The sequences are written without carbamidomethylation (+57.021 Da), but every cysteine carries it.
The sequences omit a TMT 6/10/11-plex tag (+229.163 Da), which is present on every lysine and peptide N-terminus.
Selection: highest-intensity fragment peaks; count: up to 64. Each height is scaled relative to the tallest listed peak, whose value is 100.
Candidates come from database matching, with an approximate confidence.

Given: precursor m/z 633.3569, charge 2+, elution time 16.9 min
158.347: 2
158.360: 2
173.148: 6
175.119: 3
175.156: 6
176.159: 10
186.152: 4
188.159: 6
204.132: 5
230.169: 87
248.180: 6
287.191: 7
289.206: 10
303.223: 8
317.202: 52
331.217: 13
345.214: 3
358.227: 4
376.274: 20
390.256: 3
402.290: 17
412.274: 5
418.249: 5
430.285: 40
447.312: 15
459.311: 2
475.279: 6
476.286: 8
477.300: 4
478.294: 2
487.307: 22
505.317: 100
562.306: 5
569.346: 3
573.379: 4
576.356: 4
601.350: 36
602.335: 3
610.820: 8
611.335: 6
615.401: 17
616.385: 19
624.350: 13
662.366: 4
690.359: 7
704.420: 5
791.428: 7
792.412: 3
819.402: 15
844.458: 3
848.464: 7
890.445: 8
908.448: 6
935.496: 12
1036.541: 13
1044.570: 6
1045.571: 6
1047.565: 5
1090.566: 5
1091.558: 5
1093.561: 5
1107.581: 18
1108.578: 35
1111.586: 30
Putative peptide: TSGSQEAK (99%)
Mods: only the fixed ones
Monoisotopic mass: 1264.7029 Da
Matched intensity: 34%
Bond coverage: 6 of 7
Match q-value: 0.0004
Protein's organism: Mus musculus
Measured neutral mass: 1264.699 Da
Residues whose order the peaks leave open: G3-S4
Assigned peaks: 230.169 is cleaved tag, 430.285 is y2-NH3, 376.274 is y1, 447.312 is y2, 819.402 is b6, 624.350 is parent-H2O^2+, 331.217 is b1, 935.496 is y7, 890.445 is b7, 303.223 is a1, 690.359 is b5, 848.464 is y6, 704.420 is y4, 562.306 is b4, 418.249 is b2, 576.356 is y3, 662.366 is a5, 390.256 is a2

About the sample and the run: Species in the dataset: Homo sapiens and Mus musculus. Sample conditions: method: TMT isobaric labelling, high pH reversed-phase fractionation, nanoLC-MS/MS DDA; fraction: fraction 7. Protease used: trypsin. Ion dissociation was performed by HCD.